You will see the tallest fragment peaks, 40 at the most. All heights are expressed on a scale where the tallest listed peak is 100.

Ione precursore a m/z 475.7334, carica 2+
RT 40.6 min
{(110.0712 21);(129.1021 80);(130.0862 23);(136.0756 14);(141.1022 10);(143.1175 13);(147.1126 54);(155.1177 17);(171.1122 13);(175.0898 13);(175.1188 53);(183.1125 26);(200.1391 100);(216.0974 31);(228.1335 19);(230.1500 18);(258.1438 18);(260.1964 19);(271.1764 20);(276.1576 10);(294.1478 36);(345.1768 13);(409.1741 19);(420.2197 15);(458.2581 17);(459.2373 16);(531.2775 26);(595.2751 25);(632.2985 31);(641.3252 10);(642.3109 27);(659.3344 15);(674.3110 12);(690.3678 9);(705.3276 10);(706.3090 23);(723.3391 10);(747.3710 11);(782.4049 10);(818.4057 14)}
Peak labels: 147.1126 = y1 +K | 294.1478 = y2 +M(+15.99) | 409.1741 = y3 +D | 595.2751 = y5 +SV | 723.3391 = y6 +Q | 228.1335 = b2 +NL | 129.1021 = y1-H2O | 130.0862 = y1-NH3 | 230.1500 = y2-CH4SO | 345.1768 = y3-CH4SO | 531.2775 = y5-CH4SO | 659.3344 = y6-CH4SO | 705.3276 = y6-H2O | 706.3090 = y6-NH3 | 818.4057 = y7-H2O | 200.1391 = a2
Proposed peptide: NLQSVDM(+15.99)K
Confidence in the match: 0.99
Also possible: none close
Modified residues: oxidation on M7
Monoisotopic mass: 949.4539 Da
Precursor mass error: -1.7 ppm
Intensity explained: 53%
Organism: Mus musculus
Observed mass: 949.452 Da

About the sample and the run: Organism of origin: Mus musculus. Cleavage enzyme: trypsin. Note that the data were acquired on Orbitrap Exploris 480 with HCD fragmentation.